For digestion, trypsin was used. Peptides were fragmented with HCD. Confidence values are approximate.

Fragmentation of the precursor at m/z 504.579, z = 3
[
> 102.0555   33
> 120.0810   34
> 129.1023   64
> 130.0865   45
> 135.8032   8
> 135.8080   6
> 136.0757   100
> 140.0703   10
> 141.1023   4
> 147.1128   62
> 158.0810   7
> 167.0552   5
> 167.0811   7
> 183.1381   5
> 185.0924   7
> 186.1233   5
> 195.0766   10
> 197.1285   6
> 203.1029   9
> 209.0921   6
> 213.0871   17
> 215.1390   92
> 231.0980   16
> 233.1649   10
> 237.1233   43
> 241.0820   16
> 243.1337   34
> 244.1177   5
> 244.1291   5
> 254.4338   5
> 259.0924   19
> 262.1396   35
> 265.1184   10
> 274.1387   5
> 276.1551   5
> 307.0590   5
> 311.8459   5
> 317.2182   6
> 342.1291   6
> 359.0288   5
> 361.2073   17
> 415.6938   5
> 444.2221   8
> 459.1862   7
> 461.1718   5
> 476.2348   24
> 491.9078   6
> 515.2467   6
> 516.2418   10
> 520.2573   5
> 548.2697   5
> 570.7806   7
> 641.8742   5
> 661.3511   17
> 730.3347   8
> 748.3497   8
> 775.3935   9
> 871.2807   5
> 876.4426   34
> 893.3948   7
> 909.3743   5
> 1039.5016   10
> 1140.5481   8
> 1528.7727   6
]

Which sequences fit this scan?
LEETYTNK(+57.02)DVDK 0.85

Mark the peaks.
136.0757 is immonium Y, 215.1390 is a2, 129.1023 is y1-18, 147.1128 is y1, 130.0865 is y1-17, 237.1233 is internal-TY-28, 262.1396 is y2, 876.4426 is y7, 243.1337 is b2, 102.0555 is immonium E, 476.2348 is y4, 259.0924 is internal-EE, 661.3511 is y5, 361.2073 is y3, 213.0871 is internal-ET-18, 241.0820 is internal-EE-18, 231.0980 is internal-ET, 516.2418 is internal-TNK(+57.02)D, 265.1184 is internal-TY, 1039.5016 is y8, 203.1029 is internal-ET-28, 775.3935 is y6, 1140.5481 is y9, 570.7806 is y9(2+), 515.2467 is internal-K(+57.02)DVD, 244.1291 is y2-18, 520.2573 is y8(2+)

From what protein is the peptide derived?
Hydroxymethylglutaryl-CoA synthase, mitochondrial (Hmgcs2, P54869), residues 343 to 354.

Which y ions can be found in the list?
y1, y2, y3, y4, y5, y6, y7, y8 and y9.